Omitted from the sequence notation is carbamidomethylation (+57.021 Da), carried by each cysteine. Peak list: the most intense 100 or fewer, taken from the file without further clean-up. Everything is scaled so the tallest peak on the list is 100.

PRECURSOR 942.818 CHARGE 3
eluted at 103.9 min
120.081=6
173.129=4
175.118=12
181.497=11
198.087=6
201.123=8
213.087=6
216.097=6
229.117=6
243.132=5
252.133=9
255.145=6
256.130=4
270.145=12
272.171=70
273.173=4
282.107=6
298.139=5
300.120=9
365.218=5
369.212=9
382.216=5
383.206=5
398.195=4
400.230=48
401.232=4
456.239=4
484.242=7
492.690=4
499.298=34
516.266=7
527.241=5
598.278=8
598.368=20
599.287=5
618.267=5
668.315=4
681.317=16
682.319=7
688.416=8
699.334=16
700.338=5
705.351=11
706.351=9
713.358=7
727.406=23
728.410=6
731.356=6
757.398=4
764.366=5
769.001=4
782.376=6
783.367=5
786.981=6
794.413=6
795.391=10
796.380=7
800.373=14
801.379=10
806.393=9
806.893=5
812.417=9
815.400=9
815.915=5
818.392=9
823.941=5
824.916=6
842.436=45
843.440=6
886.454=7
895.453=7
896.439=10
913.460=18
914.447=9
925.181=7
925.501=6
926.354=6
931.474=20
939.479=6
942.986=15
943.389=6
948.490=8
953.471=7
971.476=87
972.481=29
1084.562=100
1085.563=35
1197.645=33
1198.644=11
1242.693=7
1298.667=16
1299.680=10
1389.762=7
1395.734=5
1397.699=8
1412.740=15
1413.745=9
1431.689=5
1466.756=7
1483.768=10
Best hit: ISSVETNSLPDSLANTLIEDEVVQPR, probability 99%
Mods: none; Chemical formula: C120H200N32O46; Share of listed intensity explained: 69%; Cleavages seen: 17 of 25; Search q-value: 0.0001; Protein's organism: Pisum sativum; Neutral mass: 2825.432 Da; Order taken from the database: I1-S2, S3-E5, T6-N7, P10-L13, N15-T16
Peak assignments:
y1	175.12
y2	272.17
y3	400.23
y4	499.30
y5	598.37
y6	727.41
y7	842.44
y8	971.48
y9	1084.56
y10	1197.65
y12	1412.74
y13	1483.77
y17^2+	948.49
b2	201.12
b5	516.27
b7	731.36
b8	818.39
b9	931.47
y2-17	255.15
y3-17	383.21
y8-18	953.47
y13-17	1466.76
y17-18^2+	939.48
b3-18	270.15
b4-18	369.21
b8-18	800.37
b9-18	913.46
b9-17	914.45
a2	173.13
int(TN-18)	198.09
int(PD)	213.09
int(TN)	216.10
int(VE)	229.12
int(IE)	243.13
int(PDS-18)	282.11
int(PDS)	300.12
int(PDSLA)	484.24
int(PDSLAN)	598.28
y2 M+1	273.17
y3 M+1	401.23
int(PDSLAN) M+1	599.29
y6 M+1	728.41
b8-18 M+1	801.38
y7 M+1	843.44
y8 M+1	972.48
y9 M+1	1085.56
y10 M+1	1198.64
y12 M+1	1413.75

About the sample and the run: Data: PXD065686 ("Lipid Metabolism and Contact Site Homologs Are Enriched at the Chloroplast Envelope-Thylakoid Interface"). The biological source of the sample is Lathyrus oleraceus. The sample: material: chloroplast membrane fraction; extract: sucrose gradient membrane fraction, in-gel tryptic digest. The peptides come from proteins digested with trypsin. MS instrument: Orbitrap Eclipse.